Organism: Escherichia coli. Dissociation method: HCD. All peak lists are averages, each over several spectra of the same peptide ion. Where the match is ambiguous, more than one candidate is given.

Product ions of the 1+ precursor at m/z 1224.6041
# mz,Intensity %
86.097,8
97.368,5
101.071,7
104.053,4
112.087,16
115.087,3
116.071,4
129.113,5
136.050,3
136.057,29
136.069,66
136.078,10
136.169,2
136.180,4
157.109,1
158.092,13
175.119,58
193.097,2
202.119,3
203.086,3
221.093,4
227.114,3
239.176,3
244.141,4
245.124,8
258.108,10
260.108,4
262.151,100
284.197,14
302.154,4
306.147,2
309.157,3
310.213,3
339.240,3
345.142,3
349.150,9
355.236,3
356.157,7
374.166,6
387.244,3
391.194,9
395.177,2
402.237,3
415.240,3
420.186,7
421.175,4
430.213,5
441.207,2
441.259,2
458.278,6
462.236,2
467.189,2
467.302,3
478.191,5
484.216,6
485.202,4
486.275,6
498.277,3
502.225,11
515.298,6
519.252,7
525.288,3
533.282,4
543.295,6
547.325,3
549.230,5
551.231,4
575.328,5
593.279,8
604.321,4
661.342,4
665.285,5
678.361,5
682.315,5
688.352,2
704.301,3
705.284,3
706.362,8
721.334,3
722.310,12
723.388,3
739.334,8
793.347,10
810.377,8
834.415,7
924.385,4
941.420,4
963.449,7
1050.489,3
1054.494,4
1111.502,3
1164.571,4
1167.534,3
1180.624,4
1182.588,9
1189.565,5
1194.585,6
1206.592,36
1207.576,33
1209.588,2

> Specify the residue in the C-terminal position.
Arginine, i.e. R.

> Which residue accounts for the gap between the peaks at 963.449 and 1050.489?
The gap comes to 87.040. The residue that fits is serine (S), residue mass 87.032.

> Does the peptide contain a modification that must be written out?
None to report.

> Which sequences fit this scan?
LGLMAGYQESR
How sure: 99%

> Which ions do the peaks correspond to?
262.151 [y2], 175.119 [y1], 1206.592 [p-H2O], 1207.576 [p-NH3], 112.087 [imm. R-NH3], 284.197 [b3], 722.310 [y6-NH3], 258.108 [internal QE], 136.078 [imm. Y], 793.347 [y7-NH3], 391.194 [y3], 349.150 [internal GYQ], 706.362 [b7], 739.334 [y6], 810.377 [y7], 86.097 [imm. L/I], 420.186 [internal AGYQ], 101.071 [imm. Q], 834.415 [b8], 519.252 [y4], 963.449 [b9], 458.278 [a5], 543.295 [b6], 486.275 [b5], 515.298 [a6], 678.361 [a7], 682.315 [y5], 478.191 [internal GYQE], 665.285 [y5-NH3], 129.113 [imm. R], 104.053 [imm. M], 421.175 [internal YQE], 1054.494 [y9], 924.385 [y8-NH3], 941.420 [y8], 302.154 [internal GLM], 221.093 [internal GY], 244.141 [y2-H2O], 260.108 [internal MAG], 415.240 [b4], 345.142 [internal QES], 203.086 [internal MA], 721.334 [y6-H2O], 387.244 [a4], 1050.489 [b10], 525.288 [b6-H2O], 1111.502 [y10], 193.097 [internal GY-CO], 688.352 [b7-H2O], 157.109 [y1-H2O]

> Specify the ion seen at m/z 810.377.
The signal at m/z 810.377 is annotated y7: the last 7 residues (AGYQESR), charge 1+.

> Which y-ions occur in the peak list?
y1, y2, y3, y4, y5, y6, y7, y8, y9 and y10.

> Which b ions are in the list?
b3, b4, b5, b6, b7, b8, b9 and b10.